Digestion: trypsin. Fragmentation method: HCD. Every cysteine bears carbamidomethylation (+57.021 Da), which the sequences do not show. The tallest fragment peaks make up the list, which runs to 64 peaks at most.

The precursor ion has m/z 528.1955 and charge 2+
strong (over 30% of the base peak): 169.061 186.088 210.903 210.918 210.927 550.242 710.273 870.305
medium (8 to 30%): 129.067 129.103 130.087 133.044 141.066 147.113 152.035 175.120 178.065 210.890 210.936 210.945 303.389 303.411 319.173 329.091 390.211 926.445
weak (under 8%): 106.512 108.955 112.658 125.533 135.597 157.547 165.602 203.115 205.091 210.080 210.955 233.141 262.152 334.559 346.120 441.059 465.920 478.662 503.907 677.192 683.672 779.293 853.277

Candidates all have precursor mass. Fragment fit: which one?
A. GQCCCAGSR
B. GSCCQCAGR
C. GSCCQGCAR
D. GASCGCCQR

Option A: GQCCCAGSR. Matched b and y fragment ions: 9 for A, 1 for B, 1 for C and 2 for D.

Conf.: confident
Peak annotations: y1+ (175.12) | y2+ (262.15) | y3+ (319.17) | y4+ (390.21) | y5+ (550.24) | y6+ (710.27) | y7+ (870.31) | b2+ (186.09) | b3+ (346.12) | y7-NH3+ (853.28) | b2-NH3+ (169.06) | b3-NH3+ (329.09) | internal AG (129.07) | immonium C(cam) (133.04)